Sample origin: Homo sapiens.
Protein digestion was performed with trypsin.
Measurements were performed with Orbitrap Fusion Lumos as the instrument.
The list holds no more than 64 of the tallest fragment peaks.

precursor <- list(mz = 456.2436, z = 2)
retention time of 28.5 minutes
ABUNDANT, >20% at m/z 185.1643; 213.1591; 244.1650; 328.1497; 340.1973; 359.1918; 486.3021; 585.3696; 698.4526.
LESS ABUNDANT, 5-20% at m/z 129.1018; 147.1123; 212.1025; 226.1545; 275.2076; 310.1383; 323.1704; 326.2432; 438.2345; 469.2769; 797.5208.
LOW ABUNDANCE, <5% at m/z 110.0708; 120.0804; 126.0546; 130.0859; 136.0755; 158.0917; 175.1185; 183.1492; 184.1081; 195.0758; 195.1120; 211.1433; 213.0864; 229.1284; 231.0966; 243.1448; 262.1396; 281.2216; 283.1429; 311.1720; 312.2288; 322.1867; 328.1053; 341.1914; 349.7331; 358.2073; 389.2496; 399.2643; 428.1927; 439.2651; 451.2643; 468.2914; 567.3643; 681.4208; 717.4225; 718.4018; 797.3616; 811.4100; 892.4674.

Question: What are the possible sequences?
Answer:
  TEPKPDPK (highly likely)

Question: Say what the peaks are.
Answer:
y1 +K	147.11
y2 +P	244.17
y3 +D	359.19
b2 +TE	231.10
b3 +P	328.15
y1-H2O	129.10
y1-NH3	130.09
y2-H2O	226.15
b2-H2O	213.09
b3-H2O	310.14
b4-H2O	438.23